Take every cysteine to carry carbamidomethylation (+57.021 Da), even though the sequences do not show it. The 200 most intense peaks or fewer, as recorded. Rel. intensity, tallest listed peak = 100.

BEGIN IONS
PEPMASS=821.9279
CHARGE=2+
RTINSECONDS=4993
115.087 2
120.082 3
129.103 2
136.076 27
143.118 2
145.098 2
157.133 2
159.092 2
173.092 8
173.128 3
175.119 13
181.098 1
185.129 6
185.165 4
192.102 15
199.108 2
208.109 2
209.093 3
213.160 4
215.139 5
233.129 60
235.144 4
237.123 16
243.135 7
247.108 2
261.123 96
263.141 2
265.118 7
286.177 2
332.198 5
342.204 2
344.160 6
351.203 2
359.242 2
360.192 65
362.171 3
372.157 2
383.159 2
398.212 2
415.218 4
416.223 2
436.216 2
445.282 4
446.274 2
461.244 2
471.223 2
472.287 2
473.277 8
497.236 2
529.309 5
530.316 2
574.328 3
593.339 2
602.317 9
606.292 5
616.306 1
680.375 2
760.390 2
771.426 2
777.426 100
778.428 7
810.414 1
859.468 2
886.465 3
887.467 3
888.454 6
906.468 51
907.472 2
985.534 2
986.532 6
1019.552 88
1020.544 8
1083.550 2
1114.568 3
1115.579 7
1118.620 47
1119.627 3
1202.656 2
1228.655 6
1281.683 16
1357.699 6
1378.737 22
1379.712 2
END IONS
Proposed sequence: YTPYVIEPSFGLTR, probability 99%
Modified residues: none
Precursor mass error: +0.6 ppm
Share of listed intensity explained: 82%
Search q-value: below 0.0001
Fragment annotation:
120.082	imm F
136.076	imm Y
175.119	y1
181.098	TP-H2O internal
185.165	VI-CO internal
199.108	TP internal
213.160	VI internal
215.139	LT internal
233.129	PY-CO internal
235.144	YV-CO internal
237.123	a2
243.135	IE internal
247.108	b2-H2O
261.123	PY internal
263.141	YV internal
265.118	b2
342.204	VIE internal
344.160	b3-H2O
360.192	PYV internal
362.171	b3
446.274	y4
473.277	PYVI internal
593.339	y5
602.317	PYVIE internal
606.292	b5-H2O
680.375	y6
777.426	y7
778.428	y7 M+1
888.454	y8-H2O
906.468	y8
907.472	y8 M+1
1019.552	y9
1118.620	y10
1119.627	y10 M+1
1281.683	y11
1378.737	y12
Probably co-isolated: TAIELEVDEIGPSLR (2+, m/z 821.44): b2 173.092, b3 286.177, b4 415.218, y4 472.287, y5 529.309, y8 886.465, y9 985.534, y10 1114.568

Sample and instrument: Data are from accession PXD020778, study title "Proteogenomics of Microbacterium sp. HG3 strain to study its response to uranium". Species of origin: Microbacterium sp. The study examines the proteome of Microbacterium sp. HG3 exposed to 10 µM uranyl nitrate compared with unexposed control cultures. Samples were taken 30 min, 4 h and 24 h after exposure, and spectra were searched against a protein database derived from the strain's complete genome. Conditions of this sample: strain: HG3. Cleaved with trypsin. Data were collected on Q Exactive HF.